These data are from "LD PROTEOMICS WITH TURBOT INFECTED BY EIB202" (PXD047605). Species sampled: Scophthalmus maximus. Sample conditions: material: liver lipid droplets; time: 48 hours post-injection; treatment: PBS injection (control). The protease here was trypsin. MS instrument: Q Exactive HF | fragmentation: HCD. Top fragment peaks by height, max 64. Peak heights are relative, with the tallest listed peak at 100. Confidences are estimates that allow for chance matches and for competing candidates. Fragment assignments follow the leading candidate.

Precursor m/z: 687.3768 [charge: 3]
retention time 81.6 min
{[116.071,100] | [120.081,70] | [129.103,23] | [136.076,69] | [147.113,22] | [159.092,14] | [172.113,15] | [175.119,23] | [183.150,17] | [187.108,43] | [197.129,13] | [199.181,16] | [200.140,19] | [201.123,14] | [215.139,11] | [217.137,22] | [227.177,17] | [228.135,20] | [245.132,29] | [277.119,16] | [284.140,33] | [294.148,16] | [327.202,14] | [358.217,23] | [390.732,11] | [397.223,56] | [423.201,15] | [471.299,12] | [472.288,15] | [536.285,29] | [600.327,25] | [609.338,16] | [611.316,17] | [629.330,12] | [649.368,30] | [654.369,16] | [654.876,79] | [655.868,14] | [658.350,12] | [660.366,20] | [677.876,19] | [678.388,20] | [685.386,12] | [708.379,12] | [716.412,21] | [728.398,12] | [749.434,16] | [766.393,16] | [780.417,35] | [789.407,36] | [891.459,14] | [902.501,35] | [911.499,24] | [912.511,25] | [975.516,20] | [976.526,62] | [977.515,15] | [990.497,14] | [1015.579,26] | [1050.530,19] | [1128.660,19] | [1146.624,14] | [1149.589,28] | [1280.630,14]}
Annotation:
116.071	y1
187.108	y2
228.135	b2
327.202	b3
1146.624	b11
200.140	a2
136.076	immonium Y
Likeliest peptide: QVVSLLSAYANAVGLGTTQAP (confidence 85%); alternatively VQVSLLSAYANAVGLGTTQAP (confidence 5%)
The order of two neighbouring residues is in doubt.
Mods: none | Elemental formula: C91H150N24O30 | Mass error: +6.6 ppm | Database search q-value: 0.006 | Species: Scophthalmus maximus | Order not fixed by the main ion series: Q1-V2, S4-N11, A12-Q19
Another precursor seems to contribute: LMLLLEVISGER/2 at m/z 686.90, with y1 175.119, b2 245.132, b3 358.217, b4 471.299, y6 660.366, y8 902.501, y9 1015.579, y10 1128.660